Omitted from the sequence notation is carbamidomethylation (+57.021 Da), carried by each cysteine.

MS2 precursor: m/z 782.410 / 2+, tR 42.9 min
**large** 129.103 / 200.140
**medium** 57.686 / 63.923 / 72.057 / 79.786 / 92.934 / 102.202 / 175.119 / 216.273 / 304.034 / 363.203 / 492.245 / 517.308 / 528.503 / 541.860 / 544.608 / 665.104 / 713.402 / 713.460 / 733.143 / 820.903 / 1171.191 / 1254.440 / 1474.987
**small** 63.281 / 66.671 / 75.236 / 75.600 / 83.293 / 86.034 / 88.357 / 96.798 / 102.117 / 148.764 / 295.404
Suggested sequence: AKYEAQDGAITLQR (fairly high)
Formula: C67H110N20O23
Theoretical neutral mass: 1562.8053 Da
Explained intensity: 23%
Cleavages seen: 5 of 13
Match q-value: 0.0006
Taxon: Cryptococcus neoformans
Measured neutral mass: 1562.805 Da
Order taken from the database: A1-K2, A5-I10, T11-Q13
Annotation:
175.119: y_1
200.140: b_2
363.203: b_3
492.245: b_4
517.308: y_4

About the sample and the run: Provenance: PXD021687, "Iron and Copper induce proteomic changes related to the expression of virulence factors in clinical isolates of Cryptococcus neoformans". The sample was prepared from Cryptococcus neoformans VNI. The sample: strain: clinical isolate 2807 (VNI); material: cytoplasmic protein extract of yeast cells; medium: minimal medium. Protein cleavage by trypsin. Note that the instrument was Q Exactive HF.